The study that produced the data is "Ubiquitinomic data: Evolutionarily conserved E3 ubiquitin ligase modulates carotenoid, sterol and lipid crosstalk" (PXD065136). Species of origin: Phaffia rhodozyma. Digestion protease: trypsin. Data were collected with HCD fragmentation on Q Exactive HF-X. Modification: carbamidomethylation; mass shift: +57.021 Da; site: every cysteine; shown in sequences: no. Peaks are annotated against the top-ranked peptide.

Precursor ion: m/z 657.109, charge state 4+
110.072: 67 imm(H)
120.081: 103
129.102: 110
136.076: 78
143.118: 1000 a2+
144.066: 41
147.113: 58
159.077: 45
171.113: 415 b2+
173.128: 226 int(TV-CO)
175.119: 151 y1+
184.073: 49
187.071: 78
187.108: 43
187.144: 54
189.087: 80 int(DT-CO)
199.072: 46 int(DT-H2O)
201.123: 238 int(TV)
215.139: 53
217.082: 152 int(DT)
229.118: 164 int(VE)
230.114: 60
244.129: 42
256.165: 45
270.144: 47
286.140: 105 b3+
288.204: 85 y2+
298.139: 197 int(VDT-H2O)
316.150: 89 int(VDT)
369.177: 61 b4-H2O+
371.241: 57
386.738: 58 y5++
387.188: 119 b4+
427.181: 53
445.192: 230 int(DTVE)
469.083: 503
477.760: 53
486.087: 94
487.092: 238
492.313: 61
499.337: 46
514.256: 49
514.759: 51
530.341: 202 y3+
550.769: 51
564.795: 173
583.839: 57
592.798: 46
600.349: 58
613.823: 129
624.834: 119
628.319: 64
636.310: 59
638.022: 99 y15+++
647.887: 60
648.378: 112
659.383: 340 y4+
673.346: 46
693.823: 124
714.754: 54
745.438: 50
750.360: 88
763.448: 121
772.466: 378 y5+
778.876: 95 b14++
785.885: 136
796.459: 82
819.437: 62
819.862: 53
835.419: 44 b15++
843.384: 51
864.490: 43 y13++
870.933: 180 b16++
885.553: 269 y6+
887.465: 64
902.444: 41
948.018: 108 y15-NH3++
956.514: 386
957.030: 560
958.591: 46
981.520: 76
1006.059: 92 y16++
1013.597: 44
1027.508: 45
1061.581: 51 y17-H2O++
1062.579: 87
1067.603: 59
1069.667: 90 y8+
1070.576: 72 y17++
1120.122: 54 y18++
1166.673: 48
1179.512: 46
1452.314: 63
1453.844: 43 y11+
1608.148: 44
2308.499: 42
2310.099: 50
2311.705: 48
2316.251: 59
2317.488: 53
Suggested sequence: AVDTVEVPSHHQQQLALLEK[GG]IR, secure
Monoisotopic mass: 2624.4034 Da; Share of listed intensity explained: 49%; Bond coverage: 16 of 21; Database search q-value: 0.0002; Protein match: Uncharacterized protein (A0A0F7SSM6); Species: Phaffia rhodozyma